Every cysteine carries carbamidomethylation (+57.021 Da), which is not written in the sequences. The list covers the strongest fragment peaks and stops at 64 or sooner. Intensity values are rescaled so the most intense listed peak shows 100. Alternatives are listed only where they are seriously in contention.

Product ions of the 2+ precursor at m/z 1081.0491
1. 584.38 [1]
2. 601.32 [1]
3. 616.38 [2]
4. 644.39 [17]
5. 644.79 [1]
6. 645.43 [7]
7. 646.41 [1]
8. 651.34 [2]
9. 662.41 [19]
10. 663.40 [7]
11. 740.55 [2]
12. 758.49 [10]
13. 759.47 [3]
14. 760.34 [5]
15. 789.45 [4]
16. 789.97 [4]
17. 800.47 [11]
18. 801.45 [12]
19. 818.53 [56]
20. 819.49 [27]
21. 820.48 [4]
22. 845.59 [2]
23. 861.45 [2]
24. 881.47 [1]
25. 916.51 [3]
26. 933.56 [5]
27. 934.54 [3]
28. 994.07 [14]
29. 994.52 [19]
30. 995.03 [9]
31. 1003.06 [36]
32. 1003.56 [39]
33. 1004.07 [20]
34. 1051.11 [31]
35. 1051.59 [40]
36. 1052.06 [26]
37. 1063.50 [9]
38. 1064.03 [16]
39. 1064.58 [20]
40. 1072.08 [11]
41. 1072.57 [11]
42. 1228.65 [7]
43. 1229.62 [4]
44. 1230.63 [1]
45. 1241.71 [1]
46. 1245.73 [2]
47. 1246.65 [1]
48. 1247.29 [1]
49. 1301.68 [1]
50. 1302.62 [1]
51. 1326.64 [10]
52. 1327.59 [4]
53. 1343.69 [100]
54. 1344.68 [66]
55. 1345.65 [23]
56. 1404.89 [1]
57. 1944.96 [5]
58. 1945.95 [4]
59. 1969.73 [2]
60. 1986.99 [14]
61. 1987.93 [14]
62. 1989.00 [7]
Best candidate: LNNLEYNPNRDPQVYRR (confidence 0.90)
PTMs: none
Monoisotopic mass: 2160.0824 Da
Error: +0.6 ppm
Explained intensity: 47%
Bonds covered: 5 of 16
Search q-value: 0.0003
Measured neutral mass: 2160.084 Da
Order taken from the database: L1-E5, Y6-N7, P8-R10, P12-R16
Interpreted peaks: y6 818.53; y7 933.56; y12^2+ 789.45; b5 584.38; b7 861.45; b10 1228.65; b11 1343.69; b16 1986.99; b16^2+ 994.07; y6-H2O 800.47; y6-NH3 801.45; y7-NH3 916.51; b11-NH3 1326.64; p-H2O^2+ 1072.08; y6 iso1 819.49; y7 iso1 934.54; b10 iso1 1229.62; b11-NH3 iso1 1327.59; b11 iso1 1344.68; b16 iso1 1987.93

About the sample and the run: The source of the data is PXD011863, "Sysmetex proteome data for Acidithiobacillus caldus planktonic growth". The origin of the sample is Acidithiobacillus caldus. Conditions of this sample: material: planktonic cells. The peptides come from proteins digested with trypsin. Analysis was carried out on LTQ Orbitrap Elite. Fragments were measured at unit resolution, so match them within 0.5 m/z.